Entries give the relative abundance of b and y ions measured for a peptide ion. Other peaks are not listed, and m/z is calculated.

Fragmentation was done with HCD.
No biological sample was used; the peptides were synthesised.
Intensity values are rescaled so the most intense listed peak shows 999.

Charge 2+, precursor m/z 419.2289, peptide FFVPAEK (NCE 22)
147.113 20 y1
272.160 20 y5^2
276.155 30 y2
295.144 709 b2
345.695 10 y6^2
347.193 20 y3
394.213 100 b3
444.245 779 y4
543.314 999 y5
690.382 350 y6

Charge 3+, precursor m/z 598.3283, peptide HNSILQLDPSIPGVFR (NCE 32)
175.119 40 y1
252.109 100 b2
283.158 60 b5^2
288.169 190 y5^2
322.187 20 y2
339.141 40 b3
344.711 10 y6^2
347.188 50 b6^2
403.730 20 b7^2
436.753 130 y8^2
452.225 280 b4
478.277 90 y4
565.309 320 b5
575.330 999 y5
688.414 80 y6
693.368 320 b6
775.446 120 y7
806.452 90 b7
872.499 739 y8
921.479 250 b8
987.526 60 y9
1100.610 20 y10
1105.564 30 b10

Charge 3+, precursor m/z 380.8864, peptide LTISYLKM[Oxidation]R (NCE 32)
175.119 219 y1
215.139 585 b2
282.170 122 y4^2
322.154 146 y2
363.702 244 y5^2
407.218 731 y6^2
450.249 463 y3
463.760 171 y7^2
514.284 97 y8^2
563.333 512 y4
726.397 292 y5
813.429 999 y6

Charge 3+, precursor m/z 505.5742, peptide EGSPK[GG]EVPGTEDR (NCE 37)
175.119 240 y1
187.071 30 b2
274.103 20 b3
290.146 130 y2
337.659 320 y6^2
419.188 40 y3
520.236 130 y4
577.258 549 y5
613.294 20 b5
621.310 30 y10^2
674.310 999 y6
742.337 40 b6
773.379 30 y7
841.405 10 b7
902.421 20 y8

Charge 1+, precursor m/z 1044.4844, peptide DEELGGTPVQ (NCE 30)
147.076 380 y1
245.077 140 b2
246.145 110 y2
343.198 999 y3
374.119 300 b3
444.245 90 y4
487.203 70 b4
601.246 50 b6
702.294 50 b7

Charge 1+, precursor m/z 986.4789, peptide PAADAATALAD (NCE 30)
240.134 290 b3
355.161 999 b4
426.198 529 b5
497.235 480 b6
598.283 360 b7
669.320 519 b8
782.404 280 b9
853.441 130 b10

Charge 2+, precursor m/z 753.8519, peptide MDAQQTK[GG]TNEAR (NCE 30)
175.119 130 y1
246.156 290 y2
247.075 400 b2
318.112 260 b3
375.199 70 y3
446.170 230 b4
489.242 240 y4
531.270 40 y8^2
574.229 150 b5
590.289 629 y5
595.300 90 y9^2
630.818 430 y10^2
675.277 110 b6
688.332 170 y11^2
832.427 500 y6
917.415 70 b7
933.475 999 y7
1061.533 949 y8
1189.592 170 y9
1260.629 70 y10

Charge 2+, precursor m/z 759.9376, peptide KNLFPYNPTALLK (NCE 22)
147.113 80 y1
243.145 70 b2
260.197 80 y2
356.229 140 b3
373.281 30 y3
503.298 509 b4
573.801 30 b10^2
582.327 50 y10^2
600.350 10 b5
630.343 80 b11^2
642.419 80 y6
686.885 60 b12^2
695.890 50 y12^2
756.461 40 y7
763.414 10 b6
877.457 50 b7
919.525 40 y8
1016.578 999 y9
1146.594 20 b10
1163.646 220 y10
1259.678 70 b11
1276.730 90 y11
1372.762 70 b12
1390.773 150 y12